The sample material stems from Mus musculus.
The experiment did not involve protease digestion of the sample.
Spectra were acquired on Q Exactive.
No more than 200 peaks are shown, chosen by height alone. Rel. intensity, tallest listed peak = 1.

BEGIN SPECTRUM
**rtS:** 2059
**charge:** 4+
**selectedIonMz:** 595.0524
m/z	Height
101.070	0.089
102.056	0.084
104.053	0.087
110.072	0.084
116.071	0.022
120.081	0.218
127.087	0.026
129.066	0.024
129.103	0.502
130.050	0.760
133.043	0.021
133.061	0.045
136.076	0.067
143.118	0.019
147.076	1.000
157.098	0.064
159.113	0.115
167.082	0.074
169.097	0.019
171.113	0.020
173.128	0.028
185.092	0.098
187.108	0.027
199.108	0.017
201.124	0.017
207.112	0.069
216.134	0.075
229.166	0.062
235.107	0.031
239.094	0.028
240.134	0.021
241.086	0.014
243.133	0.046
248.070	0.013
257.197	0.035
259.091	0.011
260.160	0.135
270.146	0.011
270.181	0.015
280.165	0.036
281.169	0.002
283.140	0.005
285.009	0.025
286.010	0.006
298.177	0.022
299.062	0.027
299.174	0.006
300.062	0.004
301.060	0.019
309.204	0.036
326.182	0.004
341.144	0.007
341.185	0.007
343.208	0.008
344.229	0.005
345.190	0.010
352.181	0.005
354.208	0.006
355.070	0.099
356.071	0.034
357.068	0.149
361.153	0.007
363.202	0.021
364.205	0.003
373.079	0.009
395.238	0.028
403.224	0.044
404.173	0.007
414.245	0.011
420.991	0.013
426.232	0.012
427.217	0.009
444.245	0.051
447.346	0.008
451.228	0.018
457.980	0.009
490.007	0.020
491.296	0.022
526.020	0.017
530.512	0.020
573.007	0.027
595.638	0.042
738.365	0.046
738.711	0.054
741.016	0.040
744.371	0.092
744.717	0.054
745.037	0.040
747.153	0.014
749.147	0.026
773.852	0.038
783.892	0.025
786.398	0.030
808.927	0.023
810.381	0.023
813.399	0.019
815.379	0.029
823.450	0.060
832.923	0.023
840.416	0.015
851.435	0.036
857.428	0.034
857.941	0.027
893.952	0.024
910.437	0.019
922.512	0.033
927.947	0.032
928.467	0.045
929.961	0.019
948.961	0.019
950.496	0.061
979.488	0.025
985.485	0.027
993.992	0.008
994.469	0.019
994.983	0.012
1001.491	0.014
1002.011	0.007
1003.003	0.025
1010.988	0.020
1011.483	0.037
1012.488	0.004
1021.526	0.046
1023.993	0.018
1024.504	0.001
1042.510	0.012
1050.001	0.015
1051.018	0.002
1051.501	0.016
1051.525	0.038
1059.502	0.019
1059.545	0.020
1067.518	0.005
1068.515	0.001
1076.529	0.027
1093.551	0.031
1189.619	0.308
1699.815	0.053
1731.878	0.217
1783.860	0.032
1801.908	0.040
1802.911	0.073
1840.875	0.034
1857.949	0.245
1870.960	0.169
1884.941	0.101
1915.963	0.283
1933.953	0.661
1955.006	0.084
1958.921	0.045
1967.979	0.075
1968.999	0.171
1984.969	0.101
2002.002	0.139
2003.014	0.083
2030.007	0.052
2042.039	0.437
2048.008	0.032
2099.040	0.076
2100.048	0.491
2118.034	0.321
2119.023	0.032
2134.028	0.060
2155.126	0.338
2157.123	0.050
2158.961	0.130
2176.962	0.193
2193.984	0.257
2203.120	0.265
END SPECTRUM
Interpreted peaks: 147.076 y1 | 130.050 y1-NH3 | 1933.953 b16 | 2100.048 b18-H2O | 2118.034 b18 | 120.081 imm(F) | 1731.878 b14 | 260.160 y2 | 185.092 int PS | 744.371 b19^3+ | 101.070 imm(Q) | 104.053 imm(M) | 110.072 imm(H) | 216.134 int SK | 167.082 int PS-H2O | 1802.911 b15 | 207.112 a2 | 157.098 int PS-CO | 823.450 a7 | 444.245 y4 | 243.133 y2-NH3 | 738.365 b6 | 280.165 int PSL-H2O | 851.435 b7 | 257.197 int KK | 857.428 b14-H2O^2+ | 2119.023 b18 13C | 235.107 b2 | 173.128 int SL-CO | 985.485 y9-H2O | 129.066 y1-H2O | 808.927 b13^2+ | 491.296 b4 | 298.177 int PSL | 363.202 b3 | 133.043 imm(C(cam)) | 201.124 int SL | 248.070 int SC[Carbamidomethyl] | 426.232 y4-H2O | 345.190 b3-H2O | 427.217 y4-NH3 | 361.153 int SC[Carbamidomethyl]I | 344.229 int SKK | 364.205 b3 13C | 1051.018 b18-NH3^2+ | 281.169 int PSL-H2O 13C
Putative peptide: FSKKSC[Carbamidomethyl]IVHRMNKDAMPSLQ
How sure: high, 99%
Calculated mass: 2376.1865 Da | Taxon: Mus musculus | Neutral mass: 2376.180 Da | Residues the ladder does not order: F1-S2, S5-C6, V8-K13, P17-S18